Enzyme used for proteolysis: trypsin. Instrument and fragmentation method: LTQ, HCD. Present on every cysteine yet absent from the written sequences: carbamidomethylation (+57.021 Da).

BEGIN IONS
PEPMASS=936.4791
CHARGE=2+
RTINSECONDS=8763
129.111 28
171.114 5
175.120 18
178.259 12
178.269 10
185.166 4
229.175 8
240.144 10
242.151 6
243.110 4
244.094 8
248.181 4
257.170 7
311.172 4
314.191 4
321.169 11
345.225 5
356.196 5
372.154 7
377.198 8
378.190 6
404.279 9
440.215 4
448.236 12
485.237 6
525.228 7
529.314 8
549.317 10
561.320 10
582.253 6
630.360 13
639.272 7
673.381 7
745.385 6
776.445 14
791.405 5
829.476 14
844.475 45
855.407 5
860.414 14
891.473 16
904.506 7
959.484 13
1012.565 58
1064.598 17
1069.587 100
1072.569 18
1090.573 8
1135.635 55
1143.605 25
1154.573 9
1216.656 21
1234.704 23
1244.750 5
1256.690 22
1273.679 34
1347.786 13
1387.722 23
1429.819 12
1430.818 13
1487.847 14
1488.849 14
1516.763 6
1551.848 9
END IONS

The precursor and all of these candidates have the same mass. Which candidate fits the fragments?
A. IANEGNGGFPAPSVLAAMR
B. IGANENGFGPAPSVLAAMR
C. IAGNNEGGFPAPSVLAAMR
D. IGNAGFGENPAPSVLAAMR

B fits best.

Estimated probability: 99%
Annotated peaks: [(1069.59, "y11"), (1012.57, "y10"), (844.48, "y8"), (1273.68, "y13"), (1387.72, "y14"), (1216.66, "y12"), (175.12, "y1"), (448.24, "y4"), (561.32, "y5"), (244.09, "int. NE"), (377.20, "y3"), (372.15, "int. GANE"), (639.27, "b7-NH3"), (485.24, "b5"), (582.25, "b6-NH3"), (1516.76, "y15"), (242.15, "b3"), (356.20, "b4"), (171.11, "b2"), (243.11, "int. GAN")]